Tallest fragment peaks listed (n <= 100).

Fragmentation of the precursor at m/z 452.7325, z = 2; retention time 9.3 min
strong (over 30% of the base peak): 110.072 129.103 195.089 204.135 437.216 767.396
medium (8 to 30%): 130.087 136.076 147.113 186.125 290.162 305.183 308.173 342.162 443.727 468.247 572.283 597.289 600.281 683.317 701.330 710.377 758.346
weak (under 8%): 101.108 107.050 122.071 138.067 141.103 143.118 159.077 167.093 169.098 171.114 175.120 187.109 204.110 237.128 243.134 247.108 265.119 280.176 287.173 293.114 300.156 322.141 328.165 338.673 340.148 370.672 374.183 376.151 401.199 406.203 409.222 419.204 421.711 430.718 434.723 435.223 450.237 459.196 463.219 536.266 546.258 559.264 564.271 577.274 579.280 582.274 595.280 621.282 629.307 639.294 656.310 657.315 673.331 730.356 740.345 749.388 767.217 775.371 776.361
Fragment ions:
147.113  y1 +K
204.135  y2 +G
305.183  y3 +T
468.247  y4 +Y
597.289  y5 +E
710.377  y6 +L
767.396  y7 +G
195.089  b2 +HG
308.173  b3 +L
437.216  b4 +E
600.281  b5 +Y
701.330  b6 +T
758.346  b7 +G
129.103  y1-H2O
130.087  y1-NH3
186.125  y2-H2O
187.109  y2-NH3
287.173  y3-H2O
450.237  y4-H2O
579.280  y5-H2O
749.388  y7-H2O
290.162  b3-H2O
419.204  b4-H2O
582.274  b5-H2O
683.317  b6-H2O
342.162  b6-H2O^2
740.345  b7-H2O
370.672  b7-H2O^2
167.093  a2
280.176  a3
409.222  a4
572.283  a5
673.331  a6
730.356  a7
443.727  precursor-H2O^2
143.118  GL-CO internal
159.077  TG internal
171.114  GL internal
243.134  LE internal
247.108  YT-H2O internal
265.119  YT internal
293.114  EY internal
300.156  GLE internal
322.141  YTG internal
463.219  GLEY internal
101.108  imm K
110.072  imm H
136.076  imm Y
Leading candidate: HGLEYTGK
Confidence: 99%
Chemical formula: C40H61N11O13; Monoisotopic mass: 903.4450 Da; Share of listed intensity explained: 90%; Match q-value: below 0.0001; From protein: H(2)/formate:CoB-CoM heterodisulfide,ferredoxin reductase subunit B1 (hdrB1, Q6LY38); Position in protein: 114-121; Organism: Methanococcus maripaludis; Measured neutral mass: 903.450 Da

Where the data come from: The study covers Nitratidesulfovibrio vulgaris str. Hildenborough and Methanococcus maripaludis S2. The sample: material: whole cells; medium: CCMA medium, anaerobic, 37 °C; time: stationary phase. Protease for the digest: trypsin. Instrument: Orbitrap Exploris 480 (fragmentation by HCD).